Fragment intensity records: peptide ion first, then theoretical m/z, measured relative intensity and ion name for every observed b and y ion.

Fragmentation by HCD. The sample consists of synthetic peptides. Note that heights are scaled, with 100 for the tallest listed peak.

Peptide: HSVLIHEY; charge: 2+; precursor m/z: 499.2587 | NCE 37
moz=182.081 | rel=34 | assignment=y1; moz=225.098 | rel=55 | assignment=b2; moz=311.124 | rel=3 | assignment=y2; moz=324.167 | rel=27 | assignment=b3; moz=344.200 | rel=30 | assignment=b6++;
moz=408.722 | rel=13 | assignment=b7++; moz=437.251 | rel=76 | assignment=b4; moz=448.183 | rel=49 | assignment=y3; moz=550.335 | rel=100 | assignment=b5; moz=561.267 | rel=7 | assignment=y4;
moz=674.351 | rel=4 | assignment=y5; moz=860.451 | rel=9 | assignment=y7

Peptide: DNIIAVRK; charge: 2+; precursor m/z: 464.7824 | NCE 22
moz=147.113 | rel=4 | assignment=y1; moz=230.077 | rel=70 | assignment=b2; moz=293.705 | rel=1 | assignment=y5++; moz=303.214 | rel=5 | assignment=y2; moz=343.161 | rel=45 | assignment=b3;
moz=350.247 | rel=14 | assignment=y6++; moz=391.730 | rel=2 | assignment=b7++; moz=402.282 | rel=12 | assignment=y3; moz=407.269 | rel=22 | assignment=y7++; moz=473.319 | rel=64 | assignment=y4;
moz=527.282 | rel=4 | assignment=b5; moz=586.404 | rel=100 | assignment=y5; moz=699.488 | rel=21 | assignment=y6; moz=782.452 | rel=5 | assignment=b7

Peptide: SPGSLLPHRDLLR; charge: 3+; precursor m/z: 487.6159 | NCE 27
moz=175.119 | rel=2 | assignment=y1; moz=185.092 | rel=11 | assignment=b2; moz=242.114 | rel=4 | assignment=b3; moz=329.146 | rel=2 | assignment=b4; moz=336.711 | rel=1 | assignment=y5++;
moz=401.287 | rel=2 | assignment=y3; moz=405.241 | rel=1 | assignment=y6++; moz=442.230 | rel=1 | assignment=b5; moz=453.767 | rel=16 | assignment=y7++; moz=510.309 | rel=11 | assignment=y8++;
moz=516.314 | rel=1 | assignment=y4; moz=555.314 | rel=1 | assignment=b6; moz=566.851 | rel=14 | assignment=y9++; moz=610.367 | rel=22 | assignment=y10++; moz=638.878 | rel=100 | assignment=y11++;
moz=643.864 | rel=1 | assignment=b12++; moz=652.366 | rel=1 | assignment=b7; moz=687.404 | rel=8 | assignment=y12++

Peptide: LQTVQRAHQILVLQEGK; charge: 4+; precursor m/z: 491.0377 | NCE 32
moz=147.113 | rel=12 | assignment=y1; moz=204.134 | rel=29 | assignment=y2; moz=242.150 | rel=31 | assignment=b2; moz=287.663 | rel=4 | assignment=y5++; moz=312.179 | rel=1 | assignment=b8+++;
moz=333.177 | rel=22 | assignment=y3; moz=343.198 | rel=3 | assignment=b3; moz=354.865 | rel=14 | assignment=b9+++; moz=392.560 | rel=4 | assignment=b10+++; moz=461.235 | rel=26 | assignment=y4;
moz=467.764 | rel=40 | assignment=b8++; moz=507.295 | rel=1 | assignment=y13+++; moz=531.794 | rel=100 | assignment=b9++; moz=540.318 | rel=1 | assignment=y14+++; moz=570.325 | rel=2 | assignment=b5;
moz=574.000 | rel=21 | assignment=y15+++; moz=574.320 | rel=86 | assignment=y5; moz=582.840 | rel=1 | assignment=y10++; moz=588.336 | rel=65 | assignment=b10++; moz=605.679 | rel=7 | assignment=b16+++;
moz=616.687 | rel=5 | assignment=y16+++; moz=644.878 | rel=30 | assignment=b11++; moz=673.388 | rel=53 | assignment=y6; moz=694.412 | rel=14 | assignment=b12++; moz=696.410 | rel=1 | assignment=y12++;
moz=726.426 | rel=3 | assignment=b6; moz=760.439 | rel=10 | assignment=y13++; moz=786.472 | rel=37 | assignment=y7; moz=797.463 | rel=5 | assignment=b7; moz=809.973 | rel=5 | assignment=y14++;
moz=860.497 | rel=4 | assignment=y15++; moz=899.556 | rel=11 | assignment=y8; moz=934.522 | rel=12 | assignment=b8; moz=1027.615 | rel=1 | assignment=y9

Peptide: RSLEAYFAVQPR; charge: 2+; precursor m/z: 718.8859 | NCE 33
moz=175.119 | rel=51 | assignment=y1; moz=244.140 | rel=10 | assignment=b2; moz=272.172 | rel=78 | assignment=y2; moz=357.224 | rel=6 | assignment=b3; moz=360.687 | rel=8 | assignment=b6++;
moz=400.230 | rel=13 | assignment=y3; moz=434.222 | rel=28 | assignment=b7++; moz=469.740 | rel=30 | assignment=b8++; moz=486.267 | rel=57 | assignment=b4; moz=499.299 | rel=7 | assignment=y4;
moz=519.274 | rel=5 | assignment=b9++; moz=557.304 | rel=16 | assignment=b5; moz=570.336 | rel=23 | assignment=y5; moz=717.404 | rel=29 | assignment=y6; moz=720.367 | rel=56 | assignment=b6;
moz=867.436 | rel=36 | assignment=b7; moz=880.468 | rel=34 | assignment=y7; moz=938.473 | rel=85 | assignment=b8; moz=951.505 | rel=90 | assignment=y8; moz=1037.542 | rel=70 | assignment=b9;
moz=1080.547 | rel=32 | assignment=y9; moz=1165.600 | rel=100 | assignment=b10; moz=1193.631 | rel=51 | assignment=y10; moz=1262.653 | rel=17 | assignment=b11; moz=1280.663 | rel=92 | assignment=y11

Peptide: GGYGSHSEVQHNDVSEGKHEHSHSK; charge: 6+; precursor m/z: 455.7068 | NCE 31
moz=115.050 | rel=41 | assignment=b2; moz=147.113 | rel=18 | assignment=y1; moz=186.106 | rel=12 | assignment=y3++; moz=229.622 | rel=8 | assignment=y4++; moz=234.145 | rel=33 | assignment=y2;
moz=349.509 | rel=33 | assignment=y9+++; moz=371.204 | rel=11 | assignment=y3; moz=431.202 | rel=53 | assignment=y7++; moz=454.557 | rel=11 | assignment=y12+++; moz=458.236 | rel=36 | assignment=y4;
moz=523.760 | rel=68 | assignment=y9++; moz=576.600 | rel=39 | assignment=y15+++; moz=588.281 | rel=35 | assignment=y10++; moz=631.797 | rel=100 | assignment=y11++; moz=652.309 | rel=15 | assignment=y17+++;
moz=681.331 | rel=21 | assignment=y12++; moz=712.311 | rel=17 | assignment=b20+++; moz=724.334 | rel=35 | assignment=y19+++; moz=724.337 | rel=35 | assignment=y6; moz=738.845 | rel=21 | assignment=y13++;
moz=795.866 | rel=27 | assignment=y14++; moz=861.396 | rel=28 | assignment=y7

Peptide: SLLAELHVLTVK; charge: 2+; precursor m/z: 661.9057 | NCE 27
moz=147.113 | rel=19 | assignment=y1; moz=201.123 | rel=59 | assignment=b2; moz=246.181 | rel=10 | assignment=y2; moz=314.207 | rel=43 | assignment=b3; moz=347.229 | rel=20 | assignment=y3;
moz=348.724 | rel=1 | assignment=y6++; moz=385.245 | rel=15 | assignment=b4; moz=405.266 | rel=2 | assignment=y7++; moz=460.313 | rel=17 | assignment=y4; moz=469.787 | rel=5 | assignment=y8++;
moz=505.306 | rel=35 | assignment=y9++; moz=514.287 | rel=14 | assignment=b5; moz=539.319 | rel=1 | assignment=b10++; moz=559.381 | rel=16 | assignment=y5; moz=561.848 | rel=100 | assignment=y10++;
moz=588.853 | rel=1 | assignment=b11++; moz=618.390 | rel=9 | assignment=y11++; moz=627.371 | rel=5 | assignment=b6; moz=696.440 | rel=42 | assignment=y6; moz=764.430 | rel=10 | assignment=b7;
moz=809.524 | rel=33 | assignment=y7; moz=863.499 | rel=15 | assignment=b8; moz=938.567 | rel=40 | assignment=y8; moz=976.583 | rel=14 | assignment=b9; moz=1009.604 | rel=61 | assignment=y9;
moz=1077.630 | rel=5 | assignment=b10; moz=1122.688 | rel=31 | assignment=y10; moz=1176.699 | rel=3 | assignment=b11

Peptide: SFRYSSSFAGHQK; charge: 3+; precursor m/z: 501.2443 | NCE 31
moz=147.113 | rel=15 | assignment=y1; moz=196.108 | rel=2 | assignment=b3++; moz=206.619 | rel=3 | assignment=y3++; moz=235.108 | rel=7 | assignment=b2; moz=235.130 | rel=6 | assignment=y4++;
moz=270.648 | rel=18 | assignment=y5++; moz=275.171 | rel=19 | assignment=y2; moz=321.156 | rel=5 | assignment=b5++; moz=344.182 | rel=19 | assignment=y6++; moz=364.672 | rel=3 | assignment=b6++;
moz=387.698 | rel=8 | assignment=y7++; moz=391.209 | rel=7 | assignment=b3; moz=408.188 | rel=3 | assignment=b7++; moz=412.230 | rel=13 | assignment=y3; moz=469.252 | rel=60 | assignment=y4;
moz=481.722 | rel=2 | assignment=b8++; moz=540.289 | rel=100 | assignment=y5; moz=554.272 | rel=5 | assignment=b4; moz=614.281 | rel=5 | assignment=b11++; moz=634.313 | rel=9 | assignment=y11++;
moz=641.304 | rel=18 | assignment=b5; moz=678.310 | rel=2 | assignment=b12++; moz=687.357 | rel=37 | assignment=y6; moz=707.847 | rel=5 | assignment=y12++; moz=728.336 | rel=24 | assignment=b6;
moz=774.389 | rel=15 | assignment=y7; moz=815.368 | rel=67 | assignment=b7; moz=861.421 | rel=4 | assignment=y8; moz=962.437 | rel=20 | assignment=b8; moz=1033.474 | rel=2 | assignment=b9;
moz=1090.495 | rel=7 | assignment=b10

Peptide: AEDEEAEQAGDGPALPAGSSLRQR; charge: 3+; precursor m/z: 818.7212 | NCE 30
moz=175.119 | rel=15 | assignment=y1; moz=201.087 | rel=15 | assignment=b2; moz=316.114 | rel=20 | assignment=b3; moz=445.157 | rel=14 | assignment=b4; moz=486.273 | rel=32 | assignment=y9++;
moz=542.815 | rel=9 | assignment=y10++; moz=645.236 | rel=13 | assignment=b6; moz=655.370 | rel=100 | assignment=y13++; moz=741.395 | rel=59 | assignment=y15++; moz=776.913 | rel=36 | assignment=y16++;
moz=840.942 | rel=21 | assignment=y17++; moz=905.464 | rel=21 | assignment=y18++; moz=940.982 | rel=30 | assignment=y19++; moz=1005.504 | rel=20 | assignment=y20++; moz=1127.538 | rel=12 | assignment=y22++

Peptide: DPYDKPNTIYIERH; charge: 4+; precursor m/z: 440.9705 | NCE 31
moz=156.077 | rel=75 | assignment=y1; moz=156.593 | rel=5 | assignment=y2++; moz=213.087 | rel=9 | assignment=b2; moz=277.656 | rel=6 | assignment=y4++; moz=312.178 | rel=59 | assignment=y2;
moz=359.188 | rel=18 | assignment=y5++; moz=376.150 | rel=5 | assignment=b3; moz=381.537 | rel=4 | assignment=y9+++; moz=415.730 | rel=16 | assignment=y6++; moz=424.235 | rel=4 | assignment=y10+++;
moz=441.220 | rel=100 | assignment=y3; moz=462.577 | rel=10 | assignment=y11+++; moz=466.253 | rel=8 | assignment=y7++; moz=516.932 | rel=11 | assignment=y12+++; moz=523.275 | rel=6 | assignment=y8++;
moz=554.305 | rel=49 | assignment=y4; moz=571.801 | rel=20 | assignment=y9++; moz=635.849 | rel=3 | assignment=y10++; moz=693.362 | rel=5 | assignment=y11++; moz=717.368 | rel=69 | assignment=y5;
moz=830.452 | rel=3 | assignment=y6; moz=1142.595 | rel=3 | assignment=y9

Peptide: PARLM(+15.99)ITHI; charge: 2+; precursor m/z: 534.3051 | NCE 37
moz=132.102 | rel=9 | assignment=y1; moz=169.097 | rel=6 | assignment=b2; moz=269.161 | rel=100 | assignment=y2; moz=293.163 | rel=27 | assignment=b5++; moz=325.198 | rel=13 | assignment=b3;
moz=349.705 | rel=11 | assignment=b6++; moz=370.208 | rel=19 | assignment=y3; moz=400.228 | rel=13 | assignment=b7++; moz=468.758 | rel=17 | assignment=b8++; moz=585.318 | rel=21 | assignment=b5;
moz=698.402 | rel=33 | assignment=b6; moz=799.449 | rel=62 | assignment=b7

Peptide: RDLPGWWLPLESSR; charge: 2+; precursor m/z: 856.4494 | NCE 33
moz=175.119 | rel=61 | assignment=y1; moz=262.151 | rel=9 | assignment=y2; moz=272.135 | rel=94 | assignment=b2; moz=349.183 | rel=72 | assignment=y3; moz=385.219 | rel=35 | assignment=b3;
moz=456.230 | rel=7 | assignment=b7++; moz=478.226 | rel=7 | assignment=y4; moz=512.772 | rel=4 | assignment=b8++; moz=539.294 | rel=8 | assignment=b5; moz=591.310 | rel=3 | assignment=y5;
moz=664.343 | rel=11 | assignment=y11++; moz=688.362 | rel=59 | assignment=y6; moz=725.373 | rel=19 | assignment=b6; moz=801.446 | rel=25 | assignment=y7; moz=911.452 | rel=36 | assignment=b7;
moz=987.526 | rel=28 | assignment=y8; moz=1024.536 | rel=100 | assignment=b8; moz=1173.605 | rel=10 | assignment=y9; moz=1230.627 | rel=13 | assignment=y10; moz=1234.673 | rel=15 | assignment=b10;
moz=1327.679 | rel=62 | assignment=y11; moz=1363.716 | rel=48 | assignment=b11; moz=1440.763 | rel=54 | assignment=y12; moz=1450.748 | rel=8 | assignment=b12; moz=1537.780 | rel=17 | assignment=b13;
moz=1555.790 | rel=32 | assignment=y13

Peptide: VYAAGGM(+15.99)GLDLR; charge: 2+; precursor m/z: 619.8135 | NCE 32
moz=175.119 | rel=12 | assignment=y1; moz=263.139 | rel=100 | assignment=b2; moz=288.203 | rel=84 | assignment=y2; moz=334.176 | rel=44 | assignment=b3; moz=360.689 | rel=5 | assignment=y6++;
moz=389.200 | rel=2 | assignment=y7++; moz=403.230 | rel=10 | assignment=y3; moz=405.213 | rel=2 | assignment=b4; moz=417.711 | rel=8 | assignment=y8++; moz=453.229 | rel=14 | assignment=y9++;
moz=488.748 | rel=3 | assignment=y10++; moz=516.314 | rel=2 | assignment=y4; moz=573.336 | rel=27 | assignment=y5; moz=720.371 | rel=7 | assignment=y6; moz=777.392 | rel=16 | assignment=y7;
moz=834.414 | rel=74 | assignment=y8; moz=905.451 | rel=58 | assignment=y9; moz=976.488 | rel=81 | assignment=y10; moz=1139.551 | rel=6 | assignment=y11

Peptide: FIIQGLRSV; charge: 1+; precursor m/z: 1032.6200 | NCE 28
moz=261.160 | rel=31 | assignment=b2; moz=374.244 | rel=31 | assignment=b3; moz=672.408 | rel=36 | assignment=b6; moz=828.509 | rel=100 | assignment=b7